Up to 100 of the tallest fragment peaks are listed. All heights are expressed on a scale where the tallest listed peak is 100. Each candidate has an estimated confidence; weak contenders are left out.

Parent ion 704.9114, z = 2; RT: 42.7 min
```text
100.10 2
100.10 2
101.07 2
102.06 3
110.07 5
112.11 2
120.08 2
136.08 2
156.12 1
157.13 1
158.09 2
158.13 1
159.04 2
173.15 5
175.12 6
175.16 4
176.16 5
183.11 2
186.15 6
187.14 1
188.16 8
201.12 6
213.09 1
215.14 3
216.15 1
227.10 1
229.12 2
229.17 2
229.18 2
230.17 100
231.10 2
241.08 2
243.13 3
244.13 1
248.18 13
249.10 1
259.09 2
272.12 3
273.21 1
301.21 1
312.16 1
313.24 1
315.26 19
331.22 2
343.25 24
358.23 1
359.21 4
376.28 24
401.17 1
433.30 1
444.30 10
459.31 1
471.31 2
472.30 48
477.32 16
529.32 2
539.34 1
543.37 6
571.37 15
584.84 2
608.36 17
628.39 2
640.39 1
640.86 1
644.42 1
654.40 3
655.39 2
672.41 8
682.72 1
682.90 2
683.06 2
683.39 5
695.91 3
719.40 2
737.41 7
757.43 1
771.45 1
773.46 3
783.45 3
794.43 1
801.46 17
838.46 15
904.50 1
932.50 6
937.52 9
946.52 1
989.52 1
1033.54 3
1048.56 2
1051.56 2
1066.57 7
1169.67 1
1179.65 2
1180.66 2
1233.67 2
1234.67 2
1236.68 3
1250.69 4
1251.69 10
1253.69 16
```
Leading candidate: (tmt)-LEVTEMTK(tmt) (firm)
Modified residues: a TMT 6/10/11-plex tag on the N-terminus and a TMT 6/10/11-plex tag on K8; Chemical formula: C56[13C]8H111N11[15N]2O19S; Calculated monoisotopic mass: 1407.8049 Da; Mass error: +2.4 ppm; Share of listed intensity explained: 68%; Bond coverage: 7 of 7; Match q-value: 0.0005; Protein's organism: Mus musculus; Measured neutral mass: 1407.808 Da; Order not fixed by the main ion series: none
Annotated peaks:
mz,ion
102.06,Imm-E
183.11,internal VT-H2O
201.12,internal VT
213.09,internal TE-H2O
229.12,internal EV
230.17,tag ion
231.10,internal TE
315.26,a1
343.25,b1
376.28,y1
444.30,a2
459.31,y2-H2O
472.30,b2
477.32,y2
543.37,a3
571.37,b3
608.36,y3
644.42,a4
654.40,b4-H2O
672.41,b4
695.91,precursor-H2O++
719.40,y4-H2O
737.41,y4
773.46,a5
783.45,b5-H2O
801.46,b5
838.46,y5
904.50,a6
932.50,b6
937.52,y6
1033.54,b7
1048.56,y7-H2O
1066.57,y7

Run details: The sample was taken from Mus musculus. Conditions of this sample: strain: C57BL/6 background; material: tibialis anterior muscle; health: mixed: healthy and Duchenne muscular dystrophy models; multiplexed genotypes: wild type, mdx, mdx52 (3 mice each); fraction: IEF fraction 47. The peptides result from digestion with trypsin. The measurements used Q Exactive as the mass spectrometer and HCD for fragmentation.